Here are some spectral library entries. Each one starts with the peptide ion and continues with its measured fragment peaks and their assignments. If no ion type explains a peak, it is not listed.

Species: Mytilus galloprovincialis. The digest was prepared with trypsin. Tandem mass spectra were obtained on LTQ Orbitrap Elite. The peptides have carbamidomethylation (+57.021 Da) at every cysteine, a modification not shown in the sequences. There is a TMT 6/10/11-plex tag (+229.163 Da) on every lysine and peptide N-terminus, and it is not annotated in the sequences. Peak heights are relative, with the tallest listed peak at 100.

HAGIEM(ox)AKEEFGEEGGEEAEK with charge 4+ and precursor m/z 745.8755
m/z = 102.055 | RelativeIntensity = 28 | assignment = immonium E
m/z = 120.081 | RelativeIntensity = 19 | assignment = immonium F
m/z = 187.071 | RelativeIntensity = 23 | assignment = internal-GE
m/z = 230.170 | RelativeIntensity = 97 | assignment = whole tag
m/z = 241.081 | RelativeIntensity = 12 | assignment = internal-EE-H2O
m/z = 244.093 | RelativeIntensity = 10 | assignment = internal-EGG
m/z = 259.092 | RelativeIntensity = 15 | assignment = internal-EE
m/z = 339.233 | RelativeIntensity = 10 | assignment = a1
m/z = 367.229 | RelativeIntensity = 26 | assignment = b1
m/z = 376.276 | RelativeIntensity = 71 | assignment = y1
m/z = 438.266 | RelativeIntensity = 16 | assignment = b2
m/z = 487.307 | RelativeIntensity = 19 | assignment = y2-H2O
m/z = 495.287 | RelativeIntensity = 19 | assignment = b3
m/z = 505.318 | RelativeIntensity = 100 | assignment = y2
m/z = 576.354 | RelativeIntensity = 94 | assignment = y3
m/z = 608.371 | RelativeIntensity = 18 | assignment = b4
m/z = 687.385 | RelativeIntensity = 22 | assignment = y4-H2O
m/z = 705.398 | RelativeIntensity = 35 | assignment = y4
m/z = 737.412 | RelativeIntensity = 13 | assignment = b5
m/z = 948.483 | RelativeIntensity = 11 | assignment = y7
m/z = 1077.526 | RelativeIntensity = 10 | assignment = y8
Match confidence: confident, 99%

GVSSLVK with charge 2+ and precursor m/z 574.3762
m/z = 230.170 | RelativeIntensity = 100 | assignment = whole tag
m/z = 287.191 | RelativeIntensity = 9 | assignment = b1
m/z = 358.265 | RelativeIntensity = 11 | assignment = a2
m/z = 376.276 | RelativeIntensity = 40 | assignment = y1
m/z = 386.260 | RelativeIntensity = 11 | assignment = b2
m/z = 473.290 | RelativeIntensity = 6 | assignment = b3
m/z = 475.344 | RelativeIntensity = 9 | assignment = y2
m/z = 588.427 | RelativeIntensity = 14 | assignment = y3
m/z = 645.411 | RelativeIntensity = 13 | assignment = a5
m/z = 673.408 | RelativeIntensity = 24 | assignment = b5
m/z = 744.478 | RelativeIntensity = 5 | assignment = y5-H2O
m/z = 762.492 | RelativeIntensity = 14 | assignment = y5
m/z = 772.474 | RelativeIntensity = 21 | assignment = b6
Match confidence: confident, 99%

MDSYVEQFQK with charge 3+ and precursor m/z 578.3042
m/z = 120.081 | RelativeIntensity = 38 | assignment = immonium F
m/z = 230.171 | RelativeIntensity = 70 | assignment = whole tag
m/z = 376.276 | RelativeIntensity = 100 | assignment = y1
m/z = 476.237 | RelativeIntensity = 28 | assignment = b2
m/z = 487.311 | RelativeIntensity = 17 | assignment = y2-NH3
m/z = 504.337 | RelativeIntensity = 47 | assignment = y2
m/z = 563.271 | RelativeIntensity = 46 | assignment = b3
m/z = 651.405 | RelativeIntensity = 31 | assignment = y3
m/z = 698.336 | RelativeIntensity = 47 | assignment = a4
m/z = 726.337 | RelativeIntensity = 65 | assignment = b4
m/z = 825.400 | RelativeIntensity = 36 | assignment = b5
Match confidence: confident, 99%